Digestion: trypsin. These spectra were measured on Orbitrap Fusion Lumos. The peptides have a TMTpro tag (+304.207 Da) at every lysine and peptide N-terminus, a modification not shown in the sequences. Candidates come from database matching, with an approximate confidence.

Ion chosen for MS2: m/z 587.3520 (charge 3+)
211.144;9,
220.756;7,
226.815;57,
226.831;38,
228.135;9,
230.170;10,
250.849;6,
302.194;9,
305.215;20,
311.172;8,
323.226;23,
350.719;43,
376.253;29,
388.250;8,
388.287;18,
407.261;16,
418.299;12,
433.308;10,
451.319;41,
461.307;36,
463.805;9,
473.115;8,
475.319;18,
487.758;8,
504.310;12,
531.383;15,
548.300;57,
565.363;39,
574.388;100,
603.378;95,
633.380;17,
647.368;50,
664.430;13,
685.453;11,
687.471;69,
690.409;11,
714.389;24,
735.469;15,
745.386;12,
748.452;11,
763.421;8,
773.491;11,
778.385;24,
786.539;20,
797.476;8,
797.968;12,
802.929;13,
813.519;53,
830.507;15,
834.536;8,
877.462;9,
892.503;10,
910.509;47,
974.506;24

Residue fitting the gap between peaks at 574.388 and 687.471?
The spacing of 113.083 matches leucine or isoleucine (L/I), whose residue mass is 113.084.

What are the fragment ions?
574.388 (b3) | 687.471 (b4) | 910.509 (y8-64) | 461.307 (b2) | 778.385 (y6) | 974.506 (y8) | 714.389 (y6-64) | 786.539 (b5) | 305.215 (whole tag) | 433.308 (a2) | 877.462 (y7) | 311.172 (internal PVN) | 487.758 (y8(2+))

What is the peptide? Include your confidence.
1. GVLIVPVNTLM[+15.9949]QR - high, 99%
Apparently also in the isolation window: AAGVPIIVAVNK/3 at m/z 587.38, with 451.319 (y1) | 504.310 (b3) | 565.363 (y2) | 603.378 (b4) | 664.430 (y3) | 735.469 (y4) | 813.519 (b6) | 834.536 (y5)